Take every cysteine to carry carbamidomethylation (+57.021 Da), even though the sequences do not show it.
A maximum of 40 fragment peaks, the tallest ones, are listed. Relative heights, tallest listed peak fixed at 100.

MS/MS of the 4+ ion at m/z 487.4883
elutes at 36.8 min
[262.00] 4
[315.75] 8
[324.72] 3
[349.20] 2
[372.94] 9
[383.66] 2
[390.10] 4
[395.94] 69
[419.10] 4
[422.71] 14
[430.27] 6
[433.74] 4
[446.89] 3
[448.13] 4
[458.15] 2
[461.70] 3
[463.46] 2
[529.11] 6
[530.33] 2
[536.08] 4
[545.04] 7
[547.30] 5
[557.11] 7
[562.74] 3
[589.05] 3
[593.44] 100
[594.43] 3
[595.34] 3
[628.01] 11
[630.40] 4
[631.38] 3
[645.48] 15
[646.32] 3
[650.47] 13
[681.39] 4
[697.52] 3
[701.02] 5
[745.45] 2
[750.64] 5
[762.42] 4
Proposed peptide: FNSVVTNPQGHYNPSTGK (highly likely, 90%)
Elemental formula: C85H127N25O28
Precursor mass error: -2.1 ppm
Matched intensity: 57%
Measured neutral mass: 1945.924 Da
Order not shown by the fragments: F1-N2, P8-K18
Annotation:
262.00	b2
349.20	b3
395.94	y11+++
448.13	b4
547.30	b5
593.44	y11++
650.47	y12++
762.42	b7

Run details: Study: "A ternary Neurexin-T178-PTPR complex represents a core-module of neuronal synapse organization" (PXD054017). Species listed for the study: Mus musculus and Rattus norvegicus. Experimental condition: material: brain membrane fraction; treatment: control IgG affinity purification; method: Orbitrap Elite, CID top10. The digesting enzyme was trypsin. Fragmentation used: CID. Low-resolution MS/MS; allow 0.5 m/z on fragment masses.